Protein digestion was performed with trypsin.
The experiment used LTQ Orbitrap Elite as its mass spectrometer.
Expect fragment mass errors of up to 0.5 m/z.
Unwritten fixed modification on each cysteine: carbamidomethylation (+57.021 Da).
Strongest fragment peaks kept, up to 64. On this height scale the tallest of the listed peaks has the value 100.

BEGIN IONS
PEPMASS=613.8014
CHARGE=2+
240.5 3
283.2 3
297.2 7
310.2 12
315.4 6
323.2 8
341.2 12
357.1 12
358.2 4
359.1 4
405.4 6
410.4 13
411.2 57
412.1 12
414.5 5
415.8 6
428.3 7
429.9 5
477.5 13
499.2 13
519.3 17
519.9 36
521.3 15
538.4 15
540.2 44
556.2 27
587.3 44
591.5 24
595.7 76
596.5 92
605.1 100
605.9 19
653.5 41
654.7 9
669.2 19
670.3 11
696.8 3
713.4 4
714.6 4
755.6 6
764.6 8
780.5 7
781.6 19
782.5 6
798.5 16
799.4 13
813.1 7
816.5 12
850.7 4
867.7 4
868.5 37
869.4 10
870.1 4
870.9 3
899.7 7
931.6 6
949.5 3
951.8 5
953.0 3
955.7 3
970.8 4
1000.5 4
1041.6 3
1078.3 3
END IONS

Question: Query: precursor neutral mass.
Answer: 1225.588 Da, which is the difference m/z − 1.00728 multiplied by 2.

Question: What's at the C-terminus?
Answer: Arginine, i.e. R.

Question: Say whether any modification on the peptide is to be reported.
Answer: Yes; a heavy SILAC label on R10.

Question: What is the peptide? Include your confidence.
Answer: ETQSQLETER[Label:13C(6)], 0.99

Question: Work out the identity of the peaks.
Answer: y2 (310.2), b3-H2O (341.2), b3 (359.1), y3 (411.2), y3 isotope (412.1), b4-H2O (428.3), y8++ (499.2), y4 (540.2), b5-H2O (556.2), parent-H2O++ (605.1), y5 (653.5), y5 isotope (654.7), b6-H2O (669.2), y6 (781.6), y6 isotope (782.5), b7-H2O (798.5), b7 (816.5), y7 (868.5), y7 isotope (869.4)

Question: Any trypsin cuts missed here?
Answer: None were missed.